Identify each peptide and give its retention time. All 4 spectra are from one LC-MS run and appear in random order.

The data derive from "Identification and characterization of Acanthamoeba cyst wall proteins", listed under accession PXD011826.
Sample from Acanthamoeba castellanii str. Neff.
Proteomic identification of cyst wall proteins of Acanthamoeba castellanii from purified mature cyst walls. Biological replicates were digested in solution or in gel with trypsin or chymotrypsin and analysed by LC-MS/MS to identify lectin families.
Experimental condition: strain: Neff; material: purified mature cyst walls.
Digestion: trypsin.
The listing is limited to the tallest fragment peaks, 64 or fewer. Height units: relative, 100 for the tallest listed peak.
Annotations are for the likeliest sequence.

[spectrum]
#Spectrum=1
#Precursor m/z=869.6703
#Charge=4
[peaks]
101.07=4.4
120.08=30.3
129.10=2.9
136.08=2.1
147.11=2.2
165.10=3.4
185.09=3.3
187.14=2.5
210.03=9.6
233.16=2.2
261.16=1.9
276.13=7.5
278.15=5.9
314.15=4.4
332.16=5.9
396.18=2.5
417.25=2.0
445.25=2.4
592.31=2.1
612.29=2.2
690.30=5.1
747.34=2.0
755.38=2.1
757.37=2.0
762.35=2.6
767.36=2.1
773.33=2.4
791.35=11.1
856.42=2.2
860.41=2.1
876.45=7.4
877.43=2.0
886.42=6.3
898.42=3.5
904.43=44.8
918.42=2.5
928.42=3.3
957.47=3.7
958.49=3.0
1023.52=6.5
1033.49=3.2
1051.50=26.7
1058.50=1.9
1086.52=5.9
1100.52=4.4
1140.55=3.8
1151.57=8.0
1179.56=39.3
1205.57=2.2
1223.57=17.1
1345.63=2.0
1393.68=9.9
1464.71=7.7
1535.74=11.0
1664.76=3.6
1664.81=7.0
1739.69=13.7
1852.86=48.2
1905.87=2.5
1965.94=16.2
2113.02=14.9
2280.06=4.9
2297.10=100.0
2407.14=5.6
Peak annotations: {"147.11": "y1", "278.15": "y2", "592.31": "y5", "755.38": "y6", "856.42": "y7", "957.47": "y8", "1086.52": "y9", "1223.57": "y10", "612.29": "y10++", "1393.68": "y12", "1464.71": "y13", "1664.81": "y15", "898.42": "y16++", "1852.86": "y17", "1965.94": "y18", "2113.02": "y19", "1100.52": "y20++", "2297.10": "y21", "690.30": "b5", "791.35": "b6", "396.18": "b6++", "904.43": "b7", "1051.50": "b8", "1179.56": "b9", "129.10": "y1-H2O", "1205.57": "y10-H2O", "918.42": "y17-NH3++", "2280.06": "y21-NH3", "1140.55": "y21-NH3++", "2407.14": "y22-H2O", "773.33": "b6-H2O", "886.42": "b7-H2O", "1033.49": "b8-H2O", "1345.63": "b11-H2O", "876.45": "a7", "1151.57": "a9", "185.09": "int PS", "233.16": "int LF-CO", "261.16": "int LF", "276.13": "int FQ", "314.15": "int PSF-H2O", "332.16": "int PSF", "445.25": "int PSFL", "101.07": "immonium Q", "120.08": "immonium F", "136.08": "immonium Y"}
Candidate: FRC[+57.0215]PETLFQPSFLGMEAAGIHETTYNSIMK (0.99)
RT: 35.6 min

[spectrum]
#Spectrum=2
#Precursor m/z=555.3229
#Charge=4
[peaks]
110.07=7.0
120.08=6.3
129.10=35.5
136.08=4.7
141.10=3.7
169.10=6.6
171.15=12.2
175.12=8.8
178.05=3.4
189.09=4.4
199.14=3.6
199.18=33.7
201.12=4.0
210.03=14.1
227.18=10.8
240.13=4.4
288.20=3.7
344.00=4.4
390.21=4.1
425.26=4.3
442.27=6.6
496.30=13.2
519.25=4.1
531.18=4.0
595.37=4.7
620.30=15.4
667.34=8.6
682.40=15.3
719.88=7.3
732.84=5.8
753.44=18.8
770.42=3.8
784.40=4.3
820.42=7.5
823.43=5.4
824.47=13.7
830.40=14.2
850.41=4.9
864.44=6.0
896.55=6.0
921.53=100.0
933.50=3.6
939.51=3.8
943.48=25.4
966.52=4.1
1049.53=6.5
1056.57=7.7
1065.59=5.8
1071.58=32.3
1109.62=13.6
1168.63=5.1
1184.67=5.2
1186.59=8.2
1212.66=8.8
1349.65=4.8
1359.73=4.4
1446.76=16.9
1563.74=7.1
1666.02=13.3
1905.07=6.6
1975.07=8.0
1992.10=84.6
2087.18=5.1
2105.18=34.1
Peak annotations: {"175.12": "y1", "425.26": "y3", "496.30": "y4", "595.37": "y5", "682.40": "y6", "753.44": "y7", "824.47": "y8", "921.53": "y9", "1905.07": "y17", "1992.10": "y18", "2105.18": "y19", "227.18": "b2", "1056.57": "b9", "1975.07": "y18-NH3", "2087.18": "y19-H2O", "199.18": "a2", "141.10": "int PA-CO", "169.10": "int PA", "189.09": "int ST", "201.12": "int LS", "240.13": "int PAA", "110.07": "immonium H"}
Candidate: ILSTINREELKPAASVALHR (0.99)
Probably mixed in: VVDYHDISITENTR (3+, m/z 554.61): b2 199.14, y3 390.21, y4 519.25, y5 620.30, y7 820.42, y8 933.50
RT: 22.7 min

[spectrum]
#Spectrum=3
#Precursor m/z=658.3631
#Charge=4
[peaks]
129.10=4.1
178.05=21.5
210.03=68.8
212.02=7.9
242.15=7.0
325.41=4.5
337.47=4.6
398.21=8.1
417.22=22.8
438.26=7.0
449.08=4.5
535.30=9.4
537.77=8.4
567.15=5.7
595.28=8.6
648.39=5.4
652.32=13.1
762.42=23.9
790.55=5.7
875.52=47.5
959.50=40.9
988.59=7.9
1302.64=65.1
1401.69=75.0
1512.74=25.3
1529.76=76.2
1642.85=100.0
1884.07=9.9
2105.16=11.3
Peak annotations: {"417.22": "y4", "959.50": "y9", "537.77": "y10++", "595.28": "y11++", "1302.64": "y12", "1401.69": "y13", "1529.76": "y14", "1642.85": "y15", "535.30": "b5", "648.39": "b6", "762.42": "b7", "875.52": "b8", "438.26": "b8++", "988.59": "b9", "1512.74": "y14-NH3", "242.15": "int LQ"}
Candidate: AHVQVLNILLQVLDDGRLTDGQGR (0.99)
RT: 42.0 min

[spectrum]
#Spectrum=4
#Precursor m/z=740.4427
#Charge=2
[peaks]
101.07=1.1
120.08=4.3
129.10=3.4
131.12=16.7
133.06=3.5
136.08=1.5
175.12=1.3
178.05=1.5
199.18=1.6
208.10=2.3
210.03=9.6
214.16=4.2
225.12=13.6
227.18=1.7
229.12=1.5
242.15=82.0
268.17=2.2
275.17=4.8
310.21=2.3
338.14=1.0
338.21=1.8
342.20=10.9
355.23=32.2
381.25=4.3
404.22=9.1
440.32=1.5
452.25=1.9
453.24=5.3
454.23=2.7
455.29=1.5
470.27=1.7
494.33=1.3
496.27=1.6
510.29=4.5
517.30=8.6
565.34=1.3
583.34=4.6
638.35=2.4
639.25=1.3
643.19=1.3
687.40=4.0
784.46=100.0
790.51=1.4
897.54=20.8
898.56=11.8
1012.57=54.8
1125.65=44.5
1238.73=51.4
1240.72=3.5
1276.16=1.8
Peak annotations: {"275.17": "y3", "404.22": "y4", "517.30": "y5", "687.40": "y7", "784.46": "y8", "897.54": "y9", "1012.57": "y10", "1125.65": "y11", "1238.73": "y12", "242.15": "b2", "355.23": "b3", "583.34": "b5", "129.10": "y1-H2O", "225.12": "b2-NH3", "338.21": "b3-NH3", "214.16": "a2", "199.18": "int LL-CO", "227.18": "int LL", "229.12": "int LD", "268.17": "int LPG", "342.20": "int LLD", "381.25": "int LPGI", "455.29": "int LLDL", "510.29": "int PGIIE", "101.07": "immonium Q"}
Candidate: LQLLDLPGIIEGAK (0.99)
RT: 39.1 min